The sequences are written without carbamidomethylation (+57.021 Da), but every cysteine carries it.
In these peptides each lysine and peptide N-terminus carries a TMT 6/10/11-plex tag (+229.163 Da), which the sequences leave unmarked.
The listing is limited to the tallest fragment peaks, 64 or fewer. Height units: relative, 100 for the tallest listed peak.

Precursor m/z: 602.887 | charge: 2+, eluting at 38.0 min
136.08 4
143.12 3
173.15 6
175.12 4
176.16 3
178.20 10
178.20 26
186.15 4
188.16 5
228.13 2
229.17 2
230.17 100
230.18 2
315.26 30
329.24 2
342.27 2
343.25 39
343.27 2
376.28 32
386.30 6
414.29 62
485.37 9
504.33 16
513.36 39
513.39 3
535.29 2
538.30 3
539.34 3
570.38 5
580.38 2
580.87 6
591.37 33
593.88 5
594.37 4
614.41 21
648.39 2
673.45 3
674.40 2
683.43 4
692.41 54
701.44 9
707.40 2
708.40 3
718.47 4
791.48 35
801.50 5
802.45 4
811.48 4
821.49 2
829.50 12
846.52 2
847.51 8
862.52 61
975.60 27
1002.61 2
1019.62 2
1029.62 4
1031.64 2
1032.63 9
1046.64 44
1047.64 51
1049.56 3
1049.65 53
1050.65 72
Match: LAVTSQK
Reliability: 0.90
Other contenders: IAVTSQK (0.10)
I/L variants: identical fragment masses.
Modified residues: only the fixed ones
Explained intensity: 59%
Bonds covered: 6 of 6
Neutral mass: 1203.759 Da
Order taken from the database: none
Annotation, assuming the first:
cleaved tag: 230.17
a(1): 315.26
b(1): 343.25
y(1): 376.28
a(2): 386.30
b(2): 414.29
a(3): 485.37
y(2): 504.33
b(3): 513.36
y(3): 591.37
p-H2O²⁺: 593.88
p-NH3²⁺: 594.37
b(4): 614.41
a(5): 673.45
y(4)-H2O: 674.40
b(5)-H2O: 683.43
y(4): 692.41
b(5): 701.44
y(5): 791.48
a(6): 801.50
b(6)-H2O: 811.48
b(6): 829.50
y(6): 862.52

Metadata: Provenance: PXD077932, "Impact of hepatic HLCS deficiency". Species of origin: Mus musculus. Conditions of this sample: run type: fraction series; material: liver; genotype: Hlcs floxed; time: 24 h fasted; tmt mix: eGFP-injected control and iCre-injected Hlcs liver knockout; fraction: 11. Enzyme used for proteolysis: trypsin. Note that the data were acquired on Orbitrap Fusion Lumos with HCD fragmentation.